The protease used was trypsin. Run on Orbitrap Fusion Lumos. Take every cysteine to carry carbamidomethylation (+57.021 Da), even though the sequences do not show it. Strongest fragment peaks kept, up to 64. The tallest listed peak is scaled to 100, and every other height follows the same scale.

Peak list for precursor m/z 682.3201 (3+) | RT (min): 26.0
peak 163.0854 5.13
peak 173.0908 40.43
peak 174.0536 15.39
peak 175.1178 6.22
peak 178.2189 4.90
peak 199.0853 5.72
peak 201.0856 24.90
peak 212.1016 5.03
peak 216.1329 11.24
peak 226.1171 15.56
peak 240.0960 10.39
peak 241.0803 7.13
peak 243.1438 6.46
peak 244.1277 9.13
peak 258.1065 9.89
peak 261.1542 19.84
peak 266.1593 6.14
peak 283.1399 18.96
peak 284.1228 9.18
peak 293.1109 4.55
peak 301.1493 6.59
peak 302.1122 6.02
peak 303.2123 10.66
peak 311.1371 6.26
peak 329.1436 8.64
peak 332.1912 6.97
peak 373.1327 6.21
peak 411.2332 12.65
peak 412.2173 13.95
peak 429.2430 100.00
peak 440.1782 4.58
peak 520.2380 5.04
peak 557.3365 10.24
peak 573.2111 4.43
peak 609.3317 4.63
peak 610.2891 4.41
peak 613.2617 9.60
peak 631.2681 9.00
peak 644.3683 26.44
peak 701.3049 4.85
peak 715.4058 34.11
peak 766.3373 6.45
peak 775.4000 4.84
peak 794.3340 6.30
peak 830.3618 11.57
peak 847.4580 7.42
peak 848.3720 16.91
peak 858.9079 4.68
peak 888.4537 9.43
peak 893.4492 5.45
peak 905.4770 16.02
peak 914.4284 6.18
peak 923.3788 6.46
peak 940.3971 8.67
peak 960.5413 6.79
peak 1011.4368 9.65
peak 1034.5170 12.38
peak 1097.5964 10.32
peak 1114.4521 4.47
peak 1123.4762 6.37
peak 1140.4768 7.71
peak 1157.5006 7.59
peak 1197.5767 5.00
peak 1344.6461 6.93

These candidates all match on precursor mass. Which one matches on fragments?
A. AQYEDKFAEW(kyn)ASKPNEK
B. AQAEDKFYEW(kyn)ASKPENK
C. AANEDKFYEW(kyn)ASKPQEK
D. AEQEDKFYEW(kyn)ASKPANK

D = AEQEDKFYEW(kyn)ASKPANK.

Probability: 0.90
Assigned peaks: [(173.0908, "a2+"), (201.0856, "b2+"), (216.1329, "internal-SK"), (240.0960, "internal-EQ-H2O"), (243.1438, "y2-H2O+"), (244.1277, "y2-NH3+"), (258.1065, "internal-EQ"), (261.1542, "y2+"), (283.1399, "internal-PAN"), (293.1109, "internal-YE"), (301.1493, "a3+"), (311.1371, "internal-FY"), (329.1436, "b3+"), (332.1912, "y3+"), (373.1327, "internal-QED"), (411.2332, "y4-H2O+"), (412.2173, "y4-NH3+"), (429.2430, "y4+"), (440.1782, "b4-H2O+"), (520.2380, "internal-EDKF"), (557.3365, "y5+"), (573.2111, "b5+"), (644.3683, "y6+"), (701.3049, "b6+"), (715.4058, "y7+"), (830.3618, "b7-H2O+"), (848.3720, "b7+"), (858.9079, "y14++"), (888.4537, "y8-NH3+"), (905.4770, "y8+"), (914.4284, "y15-NH3++"), (1011.4368, "b8+"), (1034.5170, "y9+"), (1140.4768, "b9+"), (1197.5767, "y10+"), (1344.6461, "y11+")]